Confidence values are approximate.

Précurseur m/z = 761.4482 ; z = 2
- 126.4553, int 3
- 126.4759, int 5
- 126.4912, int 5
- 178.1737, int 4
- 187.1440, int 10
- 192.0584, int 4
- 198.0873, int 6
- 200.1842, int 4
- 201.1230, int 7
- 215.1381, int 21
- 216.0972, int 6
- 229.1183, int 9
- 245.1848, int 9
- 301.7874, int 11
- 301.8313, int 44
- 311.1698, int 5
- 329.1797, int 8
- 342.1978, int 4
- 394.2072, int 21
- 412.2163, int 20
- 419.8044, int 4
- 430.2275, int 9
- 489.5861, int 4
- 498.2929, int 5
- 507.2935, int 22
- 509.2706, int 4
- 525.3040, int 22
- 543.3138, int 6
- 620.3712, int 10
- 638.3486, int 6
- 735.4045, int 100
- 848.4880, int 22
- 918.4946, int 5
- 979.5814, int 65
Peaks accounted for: 245.1848 (y_2 +IL), 979.5814 (y_9), 215.1381 (b_2 +TL), 329.1797 (b_3 +N), 430.2275 (b_4 +T), 543.3138 (b_5 +L), 342.1978 (y_3-H2O), 311.1698 (b_3-H2O), 412.2163 (b_4-H2O), 525.3040 (b_5-H2O), 918.4946 (b_9-H2O), 187.1440 (a_2), 394.2072 (internal PPAQ), 507.2935 (internal PPAQL), 620.3712 (internal PPAQLL), 638.3486 (internal PAQLLD)
Matches:
- TLNTLPPAQLLDIL | probable
Precursor mass error: +0.3 ppm
Intensity explained: 50%
Cleavages seen: 5 of 13
Source protein: RRM domain-containing protein (SMACR_04589, A0A8S9A271)
Termini: one end was not made by the enzyme

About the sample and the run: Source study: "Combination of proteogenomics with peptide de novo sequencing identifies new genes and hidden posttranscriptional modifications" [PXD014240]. The sample was sourced from Sordaria macrospora. Conditions of this sample: strain: R19027 (wild type); genotype: wild type; genome: PRJNA391581; material: mycelium; time: 7 days; medium: BMM liquid medium; method: trypsin digestion, pH 8. Digestion of the proteins employed trypsin.